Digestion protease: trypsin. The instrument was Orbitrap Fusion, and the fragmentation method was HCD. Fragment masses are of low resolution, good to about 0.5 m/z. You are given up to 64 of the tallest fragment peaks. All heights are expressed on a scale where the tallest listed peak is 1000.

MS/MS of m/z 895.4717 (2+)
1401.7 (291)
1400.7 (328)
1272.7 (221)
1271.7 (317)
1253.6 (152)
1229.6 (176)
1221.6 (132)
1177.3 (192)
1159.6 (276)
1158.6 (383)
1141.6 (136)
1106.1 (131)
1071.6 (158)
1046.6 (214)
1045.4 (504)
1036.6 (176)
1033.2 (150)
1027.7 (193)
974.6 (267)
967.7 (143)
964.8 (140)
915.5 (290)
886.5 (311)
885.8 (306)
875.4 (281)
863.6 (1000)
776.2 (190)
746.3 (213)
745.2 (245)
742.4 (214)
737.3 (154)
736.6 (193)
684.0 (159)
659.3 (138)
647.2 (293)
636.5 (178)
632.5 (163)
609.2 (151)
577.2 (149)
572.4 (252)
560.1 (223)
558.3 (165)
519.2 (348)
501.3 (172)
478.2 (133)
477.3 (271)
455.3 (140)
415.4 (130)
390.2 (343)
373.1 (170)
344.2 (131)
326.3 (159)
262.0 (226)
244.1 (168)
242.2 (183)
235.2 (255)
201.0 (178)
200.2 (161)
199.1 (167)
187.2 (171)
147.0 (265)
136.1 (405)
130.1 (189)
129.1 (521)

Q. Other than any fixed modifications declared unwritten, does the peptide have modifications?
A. Yes (oxidation on M1).

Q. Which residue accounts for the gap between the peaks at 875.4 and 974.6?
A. Observed difference: 99.2. Matching residue: valine (V). Residue mass: 99.1.

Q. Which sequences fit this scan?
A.
1) M[+15.9949]NKEILAVVEAVSNEK (confidence 99%)

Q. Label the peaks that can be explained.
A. y1+ 147.0 | y4+ 477.3 | y6+ 647.2 | y7+ 776.2 | y8+ 875.4 | y9+ 974.6 | y10+ 1045.4 | y11+ 1158.6 | y12+ 1271.7 | y12++ 636.5 | y13+ 1400.7 | b2+ 262.0 | b4+ 519.2 | b5+ 632.5 | b6+ 745.2 | b8+ 915.5 | y1-H2O+ 129.1 | y5-H2O+ 558.3 | y11-NH3+ 1141.6 | y12-H2O+ 1253.6 | b2-H2O+ 244.1 | b4-H2O+ 501.3 | b3-NH3+ or y3-NH3+ 373.1 | y3+ or b3+ 390.2 | parent-H2O++ 886.5 | y10+ iso1 1046.6 | y11+ iso1 1159.6 | y12+ iso1 1272.7 | y13+ iso1 1401.7

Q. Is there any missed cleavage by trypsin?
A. Uncut after K3; total 1.